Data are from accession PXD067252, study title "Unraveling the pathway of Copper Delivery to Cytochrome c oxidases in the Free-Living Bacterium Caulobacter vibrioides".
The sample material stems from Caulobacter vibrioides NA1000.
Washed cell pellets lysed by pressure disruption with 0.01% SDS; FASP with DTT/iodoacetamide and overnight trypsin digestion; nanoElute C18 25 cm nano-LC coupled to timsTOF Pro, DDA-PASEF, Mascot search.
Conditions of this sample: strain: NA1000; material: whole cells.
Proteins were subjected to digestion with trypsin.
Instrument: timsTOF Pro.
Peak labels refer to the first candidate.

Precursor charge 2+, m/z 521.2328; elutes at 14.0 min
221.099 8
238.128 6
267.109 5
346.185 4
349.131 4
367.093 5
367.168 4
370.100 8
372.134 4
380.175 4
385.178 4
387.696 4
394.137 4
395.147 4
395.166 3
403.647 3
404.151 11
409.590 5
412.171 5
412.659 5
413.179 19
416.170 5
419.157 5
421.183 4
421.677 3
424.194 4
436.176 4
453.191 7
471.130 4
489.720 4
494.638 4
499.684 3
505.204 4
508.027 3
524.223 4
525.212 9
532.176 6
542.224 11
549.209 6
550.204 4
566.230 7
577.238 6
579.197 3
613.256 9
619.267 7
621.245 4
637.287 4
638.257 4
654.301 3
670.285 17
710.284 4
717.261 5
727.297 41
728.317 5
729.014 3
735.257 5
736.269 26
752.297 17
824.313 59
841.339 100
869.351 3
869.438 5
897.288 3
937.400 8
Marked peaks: 413.179 y4, 542.224 y5, 613.256 y6, 670.285 y7, 727.297 y8, 841.339 y9, 421.183 y9(2+), 395.166 y4-H2O, 824.313 y9-NH3, 412.171 y9-H2O(2+), 412.659 y9-NH3(2+), 937.400 y10-NH3, 267.109 EH internal
Top candidate: SLNGGAEHADA
Est. probability: 99%
Could also be: none in contention
Mods: none
Formula: C41H64N14O18
Theoretical neutral mass: 1040.4523 Da
Error: -1.2 ppm
Cleavages seen: 6 of 10
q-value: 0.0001
Protein match: Transcriptional regulator of stalk biogenesis staR (staR, A0A0H3C9J9)
Organism: Caulobacter vibrioides
Measured neutral mass: 1040.451 Da
Residues the ladder does not order: S1-L2, H8-A11